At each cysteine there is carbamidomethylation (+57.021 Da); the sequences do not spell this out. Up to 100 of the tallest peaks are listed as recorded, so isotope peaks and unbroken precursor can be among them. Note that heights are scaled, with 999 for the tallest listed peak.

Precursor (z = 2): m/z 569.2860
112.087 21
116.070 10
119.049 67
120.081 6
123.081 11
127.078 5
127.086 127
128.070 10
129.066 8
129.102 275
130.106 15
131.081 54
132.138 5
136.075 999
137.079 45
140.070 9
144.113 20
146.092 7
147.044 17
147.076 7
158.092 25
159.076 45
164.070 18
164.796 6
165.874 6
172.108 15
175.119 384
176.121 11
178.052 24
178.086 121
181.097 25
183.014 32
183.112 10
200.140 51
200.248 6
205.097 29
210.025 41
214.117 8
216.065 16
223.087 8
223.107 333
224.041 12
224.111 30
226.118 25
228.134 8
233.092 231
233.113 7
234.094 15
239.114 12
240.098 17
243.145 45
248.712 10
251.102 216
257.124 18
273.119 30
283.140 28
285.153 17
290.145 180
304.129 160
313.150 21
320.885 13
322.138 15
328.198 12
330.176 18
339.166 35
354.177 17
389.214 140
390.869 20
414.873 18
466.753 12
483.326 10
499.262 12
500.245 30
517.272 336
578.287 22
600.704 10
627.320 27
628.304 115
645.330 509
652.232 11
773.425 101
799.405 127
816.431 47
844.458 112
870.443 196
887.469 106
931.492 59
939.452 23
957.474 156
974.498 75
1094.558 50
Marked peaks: 112.087: imm. R-NH3; 131.081: internal SA-CO; 136.075: imm. Y; 137.079: imm. Y isotope; 158.092: y1-NH3; 159.076: internal SA; 175.119: y1; 176.121: y1 isotope; 200.140: internal QV-CO; 223.107: a2; 224.111: a2 isotope; 228.134: internal QV; 233.092: b2-H2O; 234.094: b2-H2O isotope; 243.145: internal AK[+43.0058]; 251.102: b2; 257.124: internal QQ; 273.119: y2-NH3; 290.145: y2; 304.129: b3-H2O; 322.138: b3; 330.176: internal SAK[+43.0058]; 389.214: y3; 499.262: y4-H2O; 500.245: y4-NH3; 517.272: y4; 627.320: y5-H2O; 628.304: y5-NH3; 645.330: y5; 799.405: y6-NH3; 816.431: y6; 870.443: y7-NH3; 887.469: y7; 957.474: y8-NH3; 974.498: y8
Best match: YSAK[+43.0058]QQVDR
Estimated confidence: highly likely, 90%
Monoisotopic mass: 1136.5574 Da; Matched intensity: 75%; Backbone bonds with an ion: 8 of 8; Source protein: Cytochrome b559 subunit alpha (psbE, Q8KPP3); Neutral mass: 1136.557 Da

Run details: Sampled organism(s): Synechococcus elongatus PCC 7942 = FACHB-805. The sample: strain: PCC 7942; material: cells; genotype: sucrose export strain (CscB-SPS); extract: streptavidin-enriched biotinylated proteins; comparison: ManS-APEX2 bait versus parent strain without fusion. Digestion protease: trypsin. The peptides were measured on Q Exactive. Where isotope peaks gave a fragment's charge, it was converted to its singly charged m/z.